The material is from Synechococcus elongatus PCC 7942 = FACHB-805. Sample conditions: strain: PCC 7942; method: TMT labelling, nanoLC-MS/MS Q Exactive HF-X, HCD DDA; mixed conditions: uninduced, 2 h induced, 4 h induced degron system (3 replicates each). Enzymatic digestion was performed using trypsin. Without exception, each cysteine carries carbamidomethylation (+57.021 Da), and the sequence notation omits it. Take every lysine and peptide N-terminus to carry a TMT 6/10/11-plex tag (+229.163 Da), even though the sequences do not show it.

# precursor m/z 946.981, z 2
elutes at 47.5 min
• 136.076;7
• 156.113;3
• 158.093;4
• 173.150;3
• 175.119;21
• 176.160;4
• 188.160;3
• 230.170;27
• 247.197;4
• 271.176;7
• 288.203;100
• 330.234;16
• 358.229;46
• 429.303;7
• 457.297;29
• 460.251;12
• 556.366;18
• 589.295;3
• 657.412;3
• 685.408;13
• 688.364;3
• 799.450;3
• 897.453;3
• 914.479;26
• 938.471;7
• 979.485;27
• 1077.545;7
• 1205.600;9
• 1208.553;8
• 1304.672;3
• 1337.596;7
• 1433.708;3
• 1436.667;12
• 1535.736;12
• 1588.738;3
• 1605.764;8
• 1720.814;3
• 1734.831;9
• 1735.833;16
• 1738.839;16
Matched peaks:
imm. Y: 136.076
y1-NH3+: 158.093
y1+: 175.119
whole tag: 230.170
y2-NH3+: 271.176
y2+: 288.203
a1+: 330.234
b1+: 358.229
a2+: 429.303
b2+: 457.297
y4+: 460.251
b3+: 556.366
y5+: 589.295
a4+: 657.412
b4+: 685.408
y6+: 688.364
b5+: 799.450
b6-NH3+: 897.453
b6+: 914.479
parent-NH3++: 938.471
y8+: 979.485
b7+: 1077.545
b8+: 1205.600
y10+: 1208.553
b9+: 1304.672
y11+: 1337.596
b10+: 1433.708
y12+: 1436.667
y13+: 1535.736
b12-NH3+: 1588.738
b12+: 1605.764
Rank 1: QVVENDYQVEGDLR
Certainty: 0.99
Mods: only the fixed ones
Cleavages seen: 12 of 13
Source protein: Small ribosomal subunit protein uS13 (rpsM, Q31L28)